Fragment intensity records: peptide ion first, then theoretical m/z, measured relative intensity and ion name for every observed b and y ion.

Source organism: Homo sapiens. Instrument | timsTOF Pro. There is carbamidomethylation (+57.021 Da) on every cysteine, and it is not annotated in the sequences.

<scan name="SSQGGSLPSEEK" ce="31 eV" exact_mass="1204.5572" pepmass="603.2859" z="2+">
<mz_array>702.37 589.28 789.40 903.44 504.20 1031.50 846.42</mz_array>
<intensity_array>100 86 57 56 55 41 25</intensity_array>
<label>"y(6)" "y(5)" "y(7)" "y(9)" "b(6)" "y(10)" "y(8)"</label>
</scan>

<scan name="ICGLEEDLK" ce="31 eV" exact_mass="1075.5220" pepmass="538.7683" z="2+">
<mz_array>963.45 633.31 260.20 504.27 746.39 274.12 803.41 331.14 444.23 375.22 817.34</mz_array>
<intensity_array>100 45 44 41 40 32 32 30 28 19 13</intensity_array>
<label>"y(8)" "y(5)" "y(2)" "y(4)" "y(6)" "b(2)" "y(7)" "b(3)" "b(4)" "y(3)" "b(7)"</label>
</scan>

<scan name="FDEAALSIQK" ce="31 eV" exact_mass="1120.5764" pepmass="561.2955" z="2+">
<mz_array>659.41 392.15 730.45 275.17 463.18 263.10 859.49 974.52 588.37 534.22 388.26</mz_array>
<intensity_array>100 71 61 56 51 50 44 43 33 31 31</intensity_array>
<label>"y(6)" "b(3)" "y(7)" "y(2)" "b(4)" "b(2)" "y(8)" "y(9)" "y(5)" "b(5)" "y(3)"</label>
</scan>

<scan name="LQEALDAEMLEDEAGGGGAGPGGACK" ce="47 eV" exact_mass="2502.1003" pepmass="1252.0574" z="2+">
<mz_array>371.19 1114.54 589.28 442.23 1001.46 831.38 646.30 1243.59 1016.46 945.42 555.31 1633.69 1615.72 741.38</mz_array>
<intensity_array>100 91 90 89 87 83 76 74 70 65 62 60 24 19</intensity_array>
<label>"b(3)" "b(10)" "y(6)" "b(4)" "b(9)" "y(10)" "y(7)" "b(11)" "y(13)" "y(12)" "b(5)" "y(18)" "b(15)" "b(7)"</label>
</scan>

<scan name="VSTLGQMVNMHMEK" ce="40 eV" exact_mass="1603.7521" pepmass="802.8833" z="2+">
<mz_array>888.41 544.25 586.32 675.30 1204.53 1418.66 401.24 458.26 1019.45</mz_array>
<intensity_array>100 79 78 77 68 68 59 57 32</intensity_array>
<label>"y(7)" "y(4)" "b(6)" "y(5)" "y(10)" "y(12)" "b(4)" "b(5)" "y(8)"</label>
</scan>

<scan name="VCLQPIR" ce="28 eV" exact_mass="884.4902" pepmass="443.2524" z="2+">
<mz_array>385.26 288.20 786.43 626.40 260.11 513.31 373.19</mz_array>
<intensity_array>100 88 81 79 64 47 31</intensity_array>
<label>"y(3)" "y(2)" "y(6)" "y(5)" "b(2)" "y(4)" "b(3)"</label>
</scan>

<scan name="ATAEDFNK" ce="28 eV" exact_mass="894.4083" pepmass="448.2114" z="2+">
<mz_array>261.16 488.20 824.38 723.33 523.25 408.22 373.17</mz_array>
<intensity_array>100 96 96 94 75 71 57</intensity_array>
<label>"y(2)" "b(5)" "y(7)" "y(6)" "y(4)" "y(3)" "b(4)"</label>
</scan>

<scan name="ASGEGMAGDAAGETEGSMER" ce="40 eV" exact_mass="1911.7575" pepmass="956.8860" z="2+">
<mz_array>604.24 918.36 1137.48 776.29 938.39 1066.45 533.20 1380.57 1309.53 708.30 975.38</mz_array>
<intensity_array>100 96 95 93 86 86 79 78 70 64 62</intensity_array>
<label>"b(7)" "b(11)" "y(11)" "b(9)" "y(8)" "y(10)" "b(6)" "y(14)" "y(13)" "y(6)" "b(12)"</label>
</scan>

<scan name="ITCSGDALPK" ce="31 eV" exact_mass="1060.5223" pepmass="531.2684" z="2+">
<mz_array>847.40 543.31 705.29 600.34 948.45 687.37</mz_array>
<intensity_array>100 65 64 43 41 20</intensity_array>
<label>"y(8)" "y(5)" "b(7)" "y(6)" "y(9)" "y(7)"</label>
</scan>